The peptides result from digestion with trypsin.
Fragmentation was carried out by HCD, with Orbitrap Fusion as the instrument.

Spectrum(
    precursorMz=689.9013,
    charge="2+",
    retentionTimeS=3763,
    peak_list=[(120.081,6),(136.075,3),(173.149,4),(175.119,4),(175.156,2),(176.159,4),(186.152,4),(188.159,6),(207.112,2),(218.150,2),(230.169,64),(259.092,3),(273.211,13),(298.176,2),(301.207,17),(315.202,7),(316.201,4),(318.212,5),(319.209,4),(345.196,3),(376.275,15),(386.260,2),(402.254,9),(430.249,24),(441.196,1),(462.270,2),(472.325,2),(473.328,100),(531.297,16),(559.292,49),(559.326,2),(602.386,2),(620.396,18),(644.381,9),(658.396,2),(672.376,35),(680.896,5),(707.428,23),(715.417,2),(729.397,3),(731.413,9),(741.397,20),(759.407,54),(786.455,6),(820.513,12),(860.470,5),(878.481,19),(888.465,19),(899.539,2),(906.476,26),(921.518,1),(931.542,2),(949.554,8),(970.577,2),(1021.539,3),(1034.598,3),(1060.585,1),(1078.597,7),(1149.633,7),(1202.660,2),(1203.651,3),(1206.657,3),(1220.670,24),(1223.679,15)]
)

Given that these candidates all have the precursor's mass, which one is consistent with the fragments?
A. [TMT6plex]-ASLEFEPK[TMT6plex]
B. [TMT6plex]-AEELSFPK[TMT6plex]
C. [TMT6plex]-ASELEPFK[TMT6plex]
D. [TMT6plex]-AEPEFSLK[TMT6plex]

Candidate B. How many b and y ions does each candidate match? 6 for A, 13 for B, 5 for C and 5 for D.

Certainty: 99%
Assignments: 473.328 (y2), 230.169 (cleaved tag), 759.407 (b5), 559.292 (b3), 672.376 (b4), 906.476 (b6), 430.249 (b2), 707.428 (y4), 741.397 (b5-H2O), 878.481 (a6), 888.465 (b6-H2O), 620.396 (y3), 301.207 (b1), 531.297 (a3), 376.275 (y1), 273.211 (a1), 820.513 (y5), 402.254 (a2), 644.381 (a4), 731.413 (a5), 949.554 (y6), 1078.597 (y7), 120.081 (imm. F), 680.896 (precursor-H2O++), 259.092 (int EE), 931.542 (y6-H2O), 602.386 (y3-H2O), 1060.585 (y7-H2O)